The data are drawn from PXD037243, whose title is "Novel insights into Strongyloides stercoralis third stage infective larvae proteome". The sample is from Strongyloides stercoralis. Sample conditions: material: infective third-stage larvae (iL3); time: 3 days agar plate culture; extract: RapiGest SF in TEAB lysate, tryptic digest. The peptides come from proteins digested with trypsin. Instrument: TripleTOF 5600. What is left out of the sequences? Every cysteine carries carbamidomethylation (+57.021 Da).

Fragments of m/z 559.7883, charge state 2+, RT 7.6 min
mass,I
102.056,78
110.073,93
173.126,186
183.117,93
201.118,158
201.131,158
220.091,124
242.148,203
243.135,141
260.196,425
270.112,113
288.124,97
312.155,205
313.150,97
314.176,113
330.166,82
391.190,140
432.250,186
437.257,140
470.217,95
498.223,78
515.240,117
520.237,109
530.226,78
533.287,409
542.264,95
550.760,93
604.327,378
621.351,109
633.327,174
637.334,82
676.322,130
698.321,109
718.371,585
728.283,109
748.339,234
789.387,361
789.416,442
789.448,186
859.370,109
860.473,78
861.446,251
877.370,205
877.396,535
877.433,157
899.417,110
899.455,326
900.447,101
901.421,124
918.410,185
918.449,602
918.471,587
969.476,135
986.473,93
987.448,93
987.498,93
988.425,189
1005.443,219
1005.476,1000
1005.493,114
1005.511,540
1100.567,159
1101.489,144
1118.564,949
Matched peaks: 260.20 -> y2, 432.25 -> y4, 533.29 -> y5, 604.33 -> y6, 718.37 -> y7, 789.42 -> y8, 918.45 -> y9, 1005.49 -> y10, 330.17 -> b3, 515.24 -> b5, 859.37 -> b9, 900.45 -> y9-H2O, 901.42 -> y9-NH3, 312.16 -> b3-H2O, 498.22 -> b5-NH3, 173.13 -> a2, 1118.56 -> parent
Sequence: ISEANATGDIK (very high, 99%)
Mods: none
Calculated monoisotopic mass: 1117.5615 Da
Precursor mass error: +0.5 ppm
Explained intensity: 37%
Backbone bonds with an ion: 8 of 10
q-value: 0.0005
Species: Strongyloides stercoralis
Neutral mass: 1117.562 Da